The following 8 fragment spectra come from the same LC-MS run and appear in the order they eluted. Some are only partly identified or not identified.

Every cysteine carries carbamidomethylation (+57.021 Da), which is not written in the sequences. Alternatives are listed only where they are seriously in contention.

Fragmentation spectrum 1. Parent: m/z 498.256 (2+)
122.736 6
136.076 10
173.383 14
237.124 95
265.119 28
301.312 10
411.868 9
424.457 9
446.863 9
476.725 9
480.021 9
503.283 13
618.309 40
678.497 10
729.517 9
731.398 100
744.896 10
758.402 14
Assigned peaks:
503.283 y4
618.309 y5
731.398 y6
265.119 b2
237.124 a2
136.076 immonium Y
Peptide call: TYIDQ[Deamidated]NLK (55%); TYIDQN[Deamidated]LK (15%); anything else (30%)
These differ only in where the modification sits.

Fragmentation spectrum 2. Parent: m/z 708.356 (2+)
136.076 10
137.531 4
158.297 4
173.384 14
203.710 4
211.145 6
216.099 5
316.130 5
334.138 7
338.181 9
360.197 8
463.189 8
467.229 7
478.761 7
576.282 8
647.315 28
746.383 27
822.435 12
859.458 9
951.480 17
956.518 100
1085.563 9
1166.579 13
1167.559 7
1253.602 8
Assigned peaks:
859.458 b7
956.518 b8
1085.563 b9
Peptide call: LLELFQDPETNP (35%); anything else (65%)

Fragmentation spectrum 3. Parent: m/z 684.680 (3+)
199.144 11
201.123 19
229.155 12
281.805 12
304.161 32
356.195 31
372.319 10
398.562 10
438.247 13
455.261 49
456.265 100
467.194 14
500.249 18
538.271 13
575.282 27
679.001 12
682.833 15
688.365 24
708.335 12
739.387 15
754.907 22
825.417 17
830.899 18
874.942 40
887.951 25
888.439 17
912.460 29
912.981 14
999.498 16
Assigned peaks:
304.161 y2
575.282 y5
688.365 y6
825.417 y7
754.907 y13++
912.460 y16++
682.833 b12++
739.387 b13++
874.942 b16++
500.249 y4-H2O
201.123 a2
679.001 precursor-NH3+++
Peptide call: DLN[Deamidated]EAKELALEHLGVDER (85%); anything else (15%)
Chemical formula: C87H142N24O33; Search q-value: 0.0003

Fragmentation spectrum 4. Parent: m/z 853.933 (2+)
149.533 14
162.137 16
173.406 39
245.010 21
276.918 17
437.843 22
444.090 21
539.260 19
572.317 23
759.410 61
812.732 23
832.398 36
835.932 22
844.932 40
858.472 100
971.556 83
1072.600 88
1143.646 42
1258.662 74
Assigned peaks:
759.410 y6
858.472 y7
971.556 y8
1072.600 y9
1143.646 y10
572.317 y10++
1258.662 y11
844.932 precursor-H2O++
Peptide call: LDGYDATLVDNELIR (90%)
Chemical formula: C74H119N19O27; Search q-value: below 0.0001; Peptide ends: one end was not made by the enzyme

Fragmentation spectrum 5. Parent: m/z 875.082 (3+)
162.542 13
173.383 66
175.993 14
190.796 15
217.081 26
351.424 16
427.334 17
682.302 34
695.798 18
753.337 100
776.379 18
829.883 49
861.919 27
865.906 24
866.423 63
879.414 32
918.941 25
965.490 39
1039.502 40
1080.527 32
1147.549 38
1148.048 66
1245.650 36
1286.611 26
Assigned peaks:
682.302 y5
753.337 y6
866.423 y7
965.490 y8
1080.527 y9
918.941 y15++
1039.502 y17++
1147.549 y19++
217.081 b2
1286.611 b11
829.883 b14++
879.414 b15++
1148.048 y19++ M+1
Peptide call: SELSQ[Deamidated]QIDRLDQEDVLAEFCAR (85%); anything else (15%)
Chemical formula: C109H175N31O42S; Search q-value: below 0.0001

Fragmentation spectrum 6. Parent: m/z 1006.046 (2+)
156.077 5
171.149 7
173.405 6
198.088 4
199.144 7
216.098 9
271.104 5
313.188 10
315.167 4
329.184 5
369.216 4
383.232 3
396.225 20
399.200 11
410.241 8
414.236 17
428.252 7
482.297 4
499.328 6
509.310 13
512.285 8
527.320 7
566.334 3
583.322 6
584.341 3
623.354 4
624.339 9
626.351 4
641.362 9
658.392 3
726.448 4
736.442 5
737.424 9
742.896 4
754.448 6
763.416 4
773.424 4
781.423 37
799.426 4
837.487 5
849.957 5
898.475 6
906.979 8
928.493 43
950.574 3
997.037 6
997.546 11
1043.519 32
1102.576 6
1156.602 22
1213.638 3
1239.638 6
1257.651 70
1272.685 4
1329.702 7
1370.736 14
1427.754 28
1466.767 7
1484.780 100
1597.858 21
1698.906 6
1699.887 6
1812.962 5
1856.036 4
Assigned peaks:
156.077 y1
271.104 y2
399.200 y3
512.285 y4
583.322 y5
781.423 y7
928.493 y8
1043.519 y9
1156.602 y10
1257.651 y11
1370.736 y12
1427.754 y13
1484.780 y14
742.896 y14++
1597.858 y15
799.426 y15++
1698.906 y16
849.957 y16++
1812.962 y17
906.979 y17++
199.144 b2
313.188 b3
414.236 b4
527.320 b5
584.341 b6
641.362 b7
754.448 b8
1856.036 b18
763.416 y7-H2O
1239.638 y11-H2O
1466.767 y14-H2O
898.475 y17-NH3++
396.225 b4-H2O
509.310 b5-H2O
566.334 b6-H2O
623.354 b7-H2O
624.339 b7-NH3
736.442 b8-H2O
737.424 b8-NH3
837.487 b9-H2O
950.574 b10-H2O
1213.638 b12-NH3
171.149 a2
499.328 a5
726.448 a8
997.037 precursor-H2O++
997.546 precursor-NH3++
198.088 internal NT-H2O
216.098 internal NT
315.167 internal VNT
329.184 internal NTL
383.232 internal PTAL
428.252 internal VNTL
626.351 internal PTALKD
Peptide call: VVNTLGGITIDFPTALKDH (99%)
Chemical formula: C91H147N23O28; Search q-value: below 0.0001; Peptide ends: one end was not made by the enzyme

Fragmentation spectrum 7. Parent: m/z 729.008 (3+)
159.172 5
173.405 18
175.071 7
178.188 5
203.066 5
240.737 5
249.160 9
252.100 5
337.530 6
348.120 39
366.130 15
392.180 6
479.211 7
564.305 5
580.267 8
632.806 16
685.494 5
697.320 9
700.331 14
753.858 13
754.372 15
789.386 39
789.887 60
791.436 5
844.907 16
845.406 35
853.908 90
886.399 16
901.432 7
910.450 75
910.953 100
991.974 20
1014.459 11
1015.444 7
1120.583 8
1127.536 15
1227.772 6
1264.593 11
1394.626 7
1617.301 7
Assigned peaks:
700.331 y5
886.399 y7
1014.459 y8
1127.536 y9
1264.593 y10
632.806 y10++
697.320 y11++
753.858 y12++
789.386 y13++
853.908 y14++
910.450 y15++
991.974 y16++
203.066 b2
366.130 b3
479.211 b4
844.907 y14-H2O++
845.406 y14-NH3++
901.432 y15-H2O++
348.120 b3-H2O
175.071 a2
789.887 y13++ M+1
910.953 y15++ M+1
Peptide call: DSYLEALQ[Deamidated]HLQADFENYK (98%)
Chemical formula: C98H141N23O34; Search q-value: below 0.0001

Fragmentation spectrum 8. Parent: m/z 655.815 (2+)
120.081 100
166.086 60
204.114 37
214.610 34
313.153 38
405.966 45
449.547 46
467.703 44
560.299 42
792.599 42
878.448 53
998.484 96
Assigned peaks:
166.086 y1
313.153 y2
998.484 b9
120.081 immonium F
Peptide call: LWAVNPEMGFF (45%); anything else (55%)

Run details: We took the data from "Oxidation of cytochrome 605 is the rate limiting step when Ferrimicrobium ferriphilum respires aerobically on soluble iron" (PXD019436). The sample was obtained from Ferrimicrobium acidiphilum DSM 19497. Sample details: strain: DSM 19497; material: cells. The proteins underwent trypsin digestion. Fragmentation: HCD; instrument: Orbitrap Fusion.